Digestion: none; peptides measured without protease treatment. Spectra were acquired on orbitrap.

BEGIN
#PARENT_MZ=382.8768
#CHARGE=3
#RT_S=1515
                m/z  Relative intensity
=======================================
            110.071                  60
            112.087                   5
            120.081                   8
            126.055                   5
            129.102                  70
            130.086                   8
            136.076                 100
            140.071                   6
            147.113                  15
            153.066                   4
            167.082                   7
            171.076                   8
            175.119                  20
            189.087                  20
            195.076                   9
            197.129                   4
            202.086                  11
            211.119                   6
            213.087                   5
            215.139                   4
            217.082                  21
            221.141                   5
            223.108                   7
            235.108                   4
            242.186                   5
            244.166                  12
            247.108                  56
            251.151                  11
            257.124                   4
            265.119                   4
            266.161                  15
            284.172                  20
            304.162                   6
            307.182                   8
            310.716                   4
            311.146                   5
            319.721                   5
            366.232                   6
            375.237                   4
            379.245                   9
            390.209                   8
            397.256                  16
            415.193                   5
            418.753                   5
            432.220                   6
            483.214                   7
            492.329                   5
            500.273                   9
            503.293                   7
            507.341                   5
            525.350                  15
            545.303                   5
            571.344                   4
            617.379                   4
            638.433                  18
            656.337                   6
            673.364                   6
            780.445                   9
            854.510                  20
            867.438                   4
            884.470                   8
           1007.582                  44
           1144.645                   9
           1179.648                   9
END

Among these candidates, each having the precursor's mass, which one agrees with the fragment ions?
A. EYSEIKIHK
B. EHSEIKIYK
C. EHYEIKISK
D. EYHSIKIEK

Choose A, EYSEIKIHK. Ion matches (b and y): 7 for A, 1 for B, 1 for C and 2 for D.

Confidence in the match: 99%
Explained peaks:
147.113  y1 +K
284.172  y2 +H
397.256  y3 +I
525.350  y4 +K
638.433  y5 +I
319.721  y5(2+)
854.510  y7 +SE
129.102  y1-H2O
130.086  y1-NH3
266.161  y2-H2O
379.245  y3-H2O
507.341  y4-H2O
375.237  y6-H2O(2+)
418.753  y7-H2O(2+)
265.119  a2
492.329  int(IKIH)
110.071  Imm-H
136.076  Imm-Y